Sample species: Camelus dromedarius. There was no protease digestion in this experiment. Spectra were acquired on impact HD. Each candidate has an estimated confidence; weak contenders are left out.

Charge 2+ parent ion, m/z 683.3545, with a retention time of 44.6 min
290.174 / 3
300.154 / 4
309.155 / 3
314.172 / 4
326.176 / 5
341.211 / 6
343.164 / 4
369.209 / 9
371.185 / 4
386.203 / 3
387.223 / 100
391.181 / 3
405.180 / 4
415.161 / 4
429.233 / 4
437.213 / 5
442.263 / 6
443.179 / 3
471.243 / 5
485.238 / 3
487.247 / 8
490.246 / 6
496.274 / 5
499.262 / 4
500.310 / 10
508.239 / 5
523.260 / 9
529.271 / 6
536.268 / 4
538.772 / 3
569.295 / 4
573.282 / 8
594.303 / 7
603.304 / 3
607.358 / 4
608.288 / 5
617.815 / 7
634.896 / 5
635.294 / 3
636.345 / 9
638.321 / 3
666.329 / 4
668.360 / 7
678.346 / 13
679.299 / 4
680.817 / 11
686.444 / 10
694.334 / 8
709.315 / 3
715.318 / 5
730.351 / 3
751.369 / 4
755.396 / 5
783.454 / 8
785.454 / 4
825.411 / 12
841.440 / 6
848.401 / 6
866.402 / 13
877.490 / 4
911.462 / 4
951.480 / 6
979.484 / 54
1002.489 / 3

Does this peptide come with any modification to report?
No.

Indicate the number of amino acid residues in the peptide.
Its length is 13 residues.

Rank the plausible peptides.
KAADHLDDLPSAL
Reliability: secure, 99%

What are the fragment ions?
387.223 y4, 979.484 b9, 866.402 b8, 500.310 y5, 523.260 b5, 636.345 b6, 369.209 y4-18, 573.282 b11-18(2+), 617.815 b12(2+), 848.401 b8-18, 490.246 b9(2+), 437.213 internal-ADHL, 751.369 b7, 386.203 b4, 730.351 y7, 290.174 y3, 538.772 b10(2+)

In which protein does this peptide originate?
Hemoglobin subunit alpha (HBA, P63106), residues 68 to 80; the same sequence is also encoded elsewhere (other genes: 3).